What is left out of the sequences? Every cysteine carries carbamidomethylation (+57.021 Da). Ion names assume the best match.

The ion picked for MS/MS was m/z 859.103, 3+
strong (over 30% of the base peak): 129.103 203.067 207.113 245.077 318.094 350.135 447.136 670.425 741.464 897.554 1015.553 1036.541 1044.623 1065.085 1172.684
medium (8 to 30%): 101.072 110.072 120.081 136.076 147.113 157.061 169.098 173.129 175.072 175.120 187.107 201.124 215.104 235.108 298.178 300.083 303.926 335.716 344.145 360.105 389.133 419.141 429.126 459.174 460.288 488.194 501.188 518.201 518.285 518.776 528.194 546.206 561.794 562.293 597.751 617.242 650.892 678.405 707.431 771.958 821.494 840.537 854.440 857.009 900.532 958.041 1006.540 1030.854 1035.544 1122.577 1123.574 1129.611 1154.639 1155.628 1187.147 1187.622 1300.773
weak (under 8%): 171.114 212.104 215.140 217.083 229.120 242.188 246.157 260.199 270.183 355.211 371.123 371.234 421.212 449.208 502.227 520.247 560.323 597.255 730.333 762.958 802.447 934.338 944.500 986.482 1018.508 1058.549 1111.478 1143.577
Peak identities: 175.120 = y(1); 246.157 = y(2); 460.288 = y(4); 670.425 = y(6); 335.716 = y(6)^2; 741.464 = y(7); 371.234 = y(7)^2; 840.537 = y(8); 897.554 = y(9); 1044.623 = y(10); 1172.684 = y(11); 1300.773 = y(12); 650.892 = y(12)^2; 707.431 = y(13)^2; 771.958 = y(14)^2; 821.494 = y(15)^2; 857.009 = y(16)^2; 900.532 = y(17)^2; 958.041 = y(18)^2; 1015.553 = y(19)^2; 1065.085 = y(20)^2; 1129.611 = y(21)^2; 203.067 = b(2); 318.094 = b(3); 447.136 = b(4); 546.206 = b(5); 934.338 = b(9); 762.958 = y(14)-H2O^2; 1006.540 = y(19)-H2O^2; 300.083 = b(3)-H2O; 429.126 = b(4)-H2O; 528.194 = b(5)-H2O; 175.072 = a(2); 419.141 = a(4); 169.098 = int AP; 171.114 = int AV; 187.107 = int VD-CO; 201.124 = int EV-CO; 215.104 = int VD; 215.140 = int LT; 217.083 = int DE-CO; 229.120 = int EV; 242.188 = int LK; 245.077 = int DE; 344.145 = int DEV; 360.105 = int DDE; 389.133 = int DDSA; 459.174 = int DDEV; 101.072 = Imm-Q; 120.081 = Imm-F
First choice: SDDEVDDSAVELKQFGVAPLTIAR, probability 99%
Formula: C111H179N29O41 | Calculated monoisotopic mass: 2574.2813 Da | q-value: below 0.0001 | Measured neutral mass: 2574.287 Da | Order taken from the database: S1-D2, P19-L20, T21-I22
Another precursor seems to contribute: SFDVAPCDEHGSDLVTVYDSLSPMEPHAVVR, 4+, precursor 858.15. Ions: 235.108 = b(2); 350.135 = b(3); 449.208 = b(4); 678.405 = y(6); 1035.544 = y(9); 1122.577 = y(10)

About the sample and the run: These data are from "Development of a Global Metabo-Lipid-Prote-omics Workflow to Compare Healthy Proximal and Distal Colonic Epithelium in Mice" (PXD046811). organism=Mus musculus. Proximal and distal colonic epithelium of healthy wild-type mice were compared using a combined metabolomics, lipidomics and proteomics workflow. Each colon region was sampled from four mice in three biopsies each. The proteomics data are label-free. Experimental condition: genotype: wild type; health: healthy. Digestion was done with trypsin. The mass spectrometer used was Q Exactive HF-X, with HCD as the fragmentation method.